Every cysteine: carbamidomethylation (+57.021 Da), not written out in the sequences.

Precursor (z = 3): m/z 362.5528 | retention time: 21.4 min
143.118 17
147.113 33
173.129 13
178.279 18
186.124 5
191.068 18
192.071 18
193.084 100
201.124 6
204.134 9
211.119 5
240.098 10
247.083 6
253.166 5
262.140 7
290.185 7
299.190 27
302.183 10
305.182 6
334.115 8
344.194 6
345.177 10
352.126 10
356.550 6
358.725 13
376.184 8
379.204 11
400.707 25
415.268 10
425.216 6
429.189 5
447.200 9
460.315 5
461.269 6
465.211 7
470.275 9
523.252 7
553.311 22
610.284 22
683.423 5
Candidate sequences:
1. QQLLRAATGK (very strong)
PTMs: none
Elemental formula: C46H84N16O14
Calculated monoisotopic mass: 1084.6353 Da
Mass error: +1.2 ppm
Stretches of unproven order: R5-A7
Peak annotations: 147.113 y1; 204.134 y2; 305.182 y3; 302.183 y6++; 358.725 y7++; 415.268 y8++; 470.275 b9++; 186.124 y2-H2O; 240.098 b2-NH3; 461.269 b9-H2O++; 356.550 parent-H2O+++

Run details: Species in the dataset: Homo sapiens and Mus musculus. Experimental condition: genotype: JMJD5 wild type. Protease: trypsin. MS/MS on Orbitrap Fusion Lumos, fragmentation by HCD.